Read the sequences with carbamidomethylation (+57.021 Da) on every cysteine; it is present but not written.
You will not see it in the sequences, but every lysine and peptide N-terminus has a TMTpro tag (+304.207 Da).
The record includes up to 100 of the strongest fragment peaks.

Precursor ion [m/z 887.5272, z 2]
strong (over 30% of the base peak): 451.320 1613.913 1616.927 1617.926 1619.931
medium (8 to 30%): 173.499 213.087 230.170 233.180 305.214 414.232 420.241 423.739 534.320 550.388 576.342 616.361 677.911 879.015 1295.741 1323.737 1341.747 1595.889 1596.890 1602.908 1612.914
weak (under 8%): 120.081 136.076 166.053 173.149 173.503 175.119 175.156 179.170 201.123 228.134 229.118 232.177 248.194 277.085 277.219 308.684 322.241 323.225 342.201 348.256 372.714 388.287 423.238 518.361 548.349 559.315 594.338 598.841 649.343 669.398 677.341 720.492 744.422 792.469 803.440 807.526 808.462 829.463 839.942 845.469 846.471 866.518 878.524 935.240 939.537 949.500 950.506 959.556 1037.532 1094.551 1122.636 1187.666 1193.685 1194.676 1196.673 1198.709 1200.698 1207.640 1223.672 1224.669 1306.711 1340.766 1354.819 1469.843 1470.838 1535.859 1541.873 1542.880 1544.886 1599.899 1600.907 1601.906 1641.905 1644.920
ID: DRPFFSGLVK
Confidence in the match: secure, 98%
Modified residues: only the fixed ones | Monoisotopic mass: 1773.0434 Da | Share of listed intensity explained: 27% | Bonds covered: 6 of 9 | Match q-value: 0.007 | Organism: Rattus norvegicus | Order taken from the database: P3-F5, G7-L8
Fragment ions: 120.081: imm. F | 305.214: intact tag | 420.241: b1 | 451.320: y1 | 548.349: a2 | 550.388: y2 | 559.315: b2-NH3 | 576.342: b2 | 669.398: y9-NH3(2+) | 677.911: y9(2+) | 720.492: y4 | 803.440: b4-NH3 | 807.526: y5 | 878.524: precursor-H2O(2+) | 879.015: precursor-NH3(2+) | 950.506: b5-NH3 | 1037.532: b6-NH3 | 1094.551: b7-NH3 | 1196.673: a8 | 1198.709: y8 | 1207.640: b8-NH3 | 1224.669: b8 | 1295.741: a9 | 1306.711: b9-NH3 | 1323.737: b9 | 1354.819: y9

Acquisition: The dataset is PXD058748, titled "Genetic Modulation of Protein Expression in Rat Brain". Organism of origin: Rattus norvegicus. Recorded for this sample: material: whole brain. The digest was prepared with trypsin. Run on Orbitrap Fusion, fragmented with HCD.